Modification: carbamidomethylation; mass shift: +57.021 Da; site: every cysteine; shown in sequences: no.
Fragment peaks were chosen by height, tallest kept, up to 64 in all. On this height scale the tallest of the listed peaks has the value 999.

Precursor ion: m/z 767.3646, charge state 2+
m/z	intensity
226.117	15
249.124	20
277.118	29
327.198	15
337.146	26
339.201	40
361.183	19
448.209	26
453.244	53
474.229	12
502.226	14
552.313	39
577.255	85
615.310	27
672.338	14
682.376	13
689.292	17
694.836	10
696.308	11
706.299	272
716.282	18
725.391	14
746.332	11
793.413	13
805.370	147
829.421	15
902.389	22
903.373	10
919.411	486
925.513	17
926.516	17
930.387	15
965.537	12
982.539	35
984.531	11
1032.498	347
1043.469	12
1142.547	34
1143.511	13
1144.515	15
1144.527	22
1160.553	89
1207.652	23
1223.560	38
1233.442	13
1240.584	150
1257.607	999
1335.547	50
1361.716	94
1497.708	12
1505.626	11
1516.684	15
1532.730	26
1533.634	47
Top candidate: FEPQINVEESEGR (0.99)
Elemental formula: C65H100N18O25
Precursor mass error: +2.6 ppm
Explained intensity: 81%
Protein: glycerol kinase (Gykl1, Q8C635)
Species: Mus musculus
Measured neutral mass: 1532.715 Da
Order taken from the database: F1-E2, E11-R13
Interpreted peaks:
  226.117 int. PQ
  249.124 a2+
  277.118 b2+
  339.201 int. PQI
  361.183 y3+
  448.209 y4+
  453.244 int. PQIN
  502.226 b4+
  552.313 int. PQINV
  577.255 y5+
  615.310 b5+
  706.299 y6+
  805.370 y7+
  902.389 y8-NH3+
  919.411 y8+
  1032.498 y9+
  1142.547 y10-H2O+
  1143.511 y10-NH3+
  1144.515 y10-NH3+ M+1
  1160.553 y10+
  1240.584 y11-NH3+
  1257.607 y11+

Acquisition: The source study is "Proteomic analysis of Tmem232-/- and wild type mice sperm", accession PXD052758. The sample analysed here came from Mus musculus. Sample conditions: material: sperm from caudal epididymis; time: 8 weeks old; multiplexed genotypes: Tmem232 knockout and wild type. Digested with trypsin. The measurements were made on timsTOF Pro. Processing: isotope clusters collapsed and converted to charge 1; other peaks left as measured.